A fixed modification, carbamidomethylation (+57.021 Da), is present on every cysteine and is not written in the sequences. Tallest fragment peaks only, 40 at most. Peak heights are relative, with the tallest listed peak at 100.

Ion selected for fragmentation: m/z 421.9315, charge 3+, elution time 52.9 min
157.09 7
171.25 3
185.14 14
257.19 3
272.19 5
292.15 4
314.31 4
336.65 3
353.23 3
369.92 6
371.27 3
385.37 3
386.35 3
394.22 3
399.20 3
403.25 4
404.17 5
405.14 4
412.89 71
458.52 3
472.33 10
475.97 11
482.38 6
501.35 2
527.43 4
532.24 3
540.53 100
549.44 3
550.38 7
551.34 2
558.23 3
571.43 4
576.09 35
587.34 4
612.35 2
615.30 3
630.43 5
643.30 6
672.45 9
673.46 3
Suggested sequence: LAEIVGAKPLPR (very strong)
PTMs: none
Monoisotopic mass: 1262.7711 Da
Precursor error: +1.3 ppm
Explained intensity: 49%
Backbone bonds with an ion: 7 of 11
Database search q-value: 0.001
Protein: DNA topoisomerase domain protein (MXAN_1532, Q1DC39)
Residues: 39-50
Precursor neutral mass: 1262.773 Da
Annotated peaks:
y10++: 540.53
y11++: 576.09
b2: 185.14
y9++: 475.97
y4: 482.38
y7++: 369.92
y2: 272.19
b3: 314.31
y3: 385.37

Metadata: The sample derives from Myxococcus xanthus DK 1622. Proteomics of Myxococcus xanthus colony boundaries formed between wild-type DK1622 and the incompatible immunity mutant ΔMXAN_0049 on agar plates. Cells from the boundary zone are compared with cells from non-boundary interaction zones (DK1622 against DK1622 and ΔMXAN_0049 against ΔMXAN_0049), with three biological replicates each. Recorded for this sample: strain: DK1622; material: colony cells from interaction zone; medium: CTT agar (1.5%); pairing: wild type with wild type (non-boundary); genotype: wild type. Protein cleavage by trypsin. Which instrument and fragmentation? LTQ Orbitrap Velos and CID. Expect fragment mass errors of up to 0.5 m/z.